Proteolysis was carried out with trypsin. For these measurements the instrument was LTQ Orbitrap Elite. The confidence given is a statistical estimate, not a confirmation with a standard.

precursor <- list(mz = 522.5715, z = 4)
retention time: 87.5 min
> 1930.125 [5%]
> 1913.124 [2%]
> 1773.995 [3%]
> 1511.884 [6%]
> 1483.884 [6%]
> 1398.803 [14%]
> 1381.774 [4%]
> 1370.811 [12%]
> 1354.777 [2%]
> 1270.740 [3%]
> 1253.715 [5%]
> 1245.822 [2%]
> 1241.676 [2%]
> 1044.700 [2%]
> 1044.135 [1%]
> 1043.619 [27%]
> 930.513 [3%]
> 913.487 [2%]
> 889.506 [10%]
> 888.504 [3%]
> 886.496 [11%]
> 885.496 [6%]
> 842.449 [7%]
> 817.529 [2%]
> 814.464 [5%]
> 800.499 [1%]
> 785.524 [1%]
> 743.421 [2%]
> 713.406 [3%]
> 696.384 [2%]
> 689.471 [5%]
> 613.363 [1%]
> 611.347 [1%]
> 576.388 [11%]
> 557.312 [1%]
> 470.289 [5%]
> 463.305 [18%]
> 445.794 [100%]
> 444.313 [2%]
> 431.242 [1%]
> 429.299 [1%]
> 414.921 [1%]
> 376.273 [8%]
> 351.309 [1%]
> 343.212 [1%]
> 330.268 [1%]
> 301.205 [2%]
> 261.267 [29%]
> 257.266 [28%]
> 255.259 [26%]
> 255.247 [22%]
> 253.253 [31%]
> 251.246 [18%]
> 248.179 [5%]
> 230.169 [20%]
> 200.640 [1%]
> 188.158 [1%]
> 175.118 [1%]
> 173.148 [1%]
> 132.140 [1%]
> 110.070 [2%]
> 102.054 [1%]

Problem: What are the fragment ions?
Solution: whole tag at 230.169, y2 at 463.305, b8 at 1398.803, a8 at 1370.811, y3 at 576.388, y1 at 376.273, b5 at 842.449, a9 at 1483.884, a6 at 885.496, b9 at 1511.884, b7-NH3 at 1253.715, b2-NH3 at 470.289, y4 at 689.471, b8-NH3 at 1381.774, b7 at 1270.740, b4 at 713.406, b4-NH3 at 696.384, b6 at 913.487, y5 at 817.529, y7 at 1245.822, precursor²⁺ at 1044.135, y5-NH3 at 800.499, Imm-E at 102.054

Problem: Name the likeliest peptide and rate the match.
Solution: (+229.16)-RTPEEAK(+229.16)QLISK(+229.16)
Assignment confidence: confident